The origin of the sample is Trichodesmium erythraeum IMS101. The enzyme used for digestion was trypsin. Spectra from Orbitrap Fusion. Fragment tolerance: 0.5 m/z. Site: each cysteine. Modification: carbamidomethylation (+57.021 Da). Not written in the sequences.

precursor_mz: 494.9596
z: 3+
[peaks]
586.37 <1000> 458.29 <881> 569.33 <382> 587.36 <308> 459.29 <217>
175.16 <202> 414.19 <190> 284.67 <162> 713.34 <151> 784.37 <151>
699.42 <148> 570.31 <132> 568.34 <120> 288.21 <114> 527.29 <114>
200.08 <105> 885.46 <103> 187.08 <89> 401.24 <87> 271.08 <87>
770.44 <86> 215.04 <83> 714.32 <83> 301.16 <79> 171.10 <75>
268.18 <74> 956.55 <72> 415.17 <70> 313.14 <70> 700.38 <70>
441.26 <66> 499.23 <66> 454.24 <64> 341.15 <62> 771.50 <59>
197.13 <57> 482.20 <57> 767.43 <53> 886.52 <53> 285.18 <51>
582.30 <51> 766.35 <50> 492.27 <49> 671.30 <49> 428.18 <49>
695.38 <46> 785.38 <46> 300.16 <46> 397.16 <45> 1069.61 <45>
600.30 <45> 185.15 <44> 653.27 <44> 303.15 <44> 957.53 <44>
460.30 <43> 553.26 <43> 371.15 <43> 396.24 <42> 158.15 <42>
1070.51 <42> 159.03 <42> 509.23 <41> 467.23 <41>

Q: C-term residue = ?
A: Arginine, R.

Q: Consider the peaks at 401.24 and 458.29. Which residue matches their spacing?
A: The residue mass of glycine (G) is 57.02, which matches the gap of 57.05.

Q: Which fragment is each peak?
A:
175.16,y1 +R
288.21,y2 +L
401.24,y3 +L
458.29,y4 +G
586.37,y5 +Q
699.42,y6 +L
770.44,y7 +A
885.46,y8 +D
956.55,y9 +A
1069.61,y10 +I
215.04,b2 +LT
414.19,b4 +AQ
527.29,b5 +I
713.34,b7 +AD
784.37,b8 +A
271.08,y2-NH3
441.26,y4-NH3
568.34,y5-H2O
569.33,y5-NH3
197.13,b2-H2O
268.18,b3-H2O
396.24,b4-H2O
397.16,b4-NH3
509.23,b5-H2O
695.38,b7-H2O
766.35,b8-H2O
187.08,a2
415.17,b4 M+1
459.29,y4 M+1
570.31,y5-NH3 M+1
587.36,y5 M+1
700.38,y6 M+1
714.32,b7 M+1
785.38,b8 M+1
886.52,y8 M+1
957.53,y9 M+1

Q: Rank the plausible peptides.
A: LTAQIADALQGLLR [0.99]

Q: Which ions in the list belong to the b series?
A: b2, b4, b5, b7 and b8.

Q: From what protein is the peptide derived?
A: GTP cyclohydrolase 1 (folE, Q10VY5), residues 142 to 155.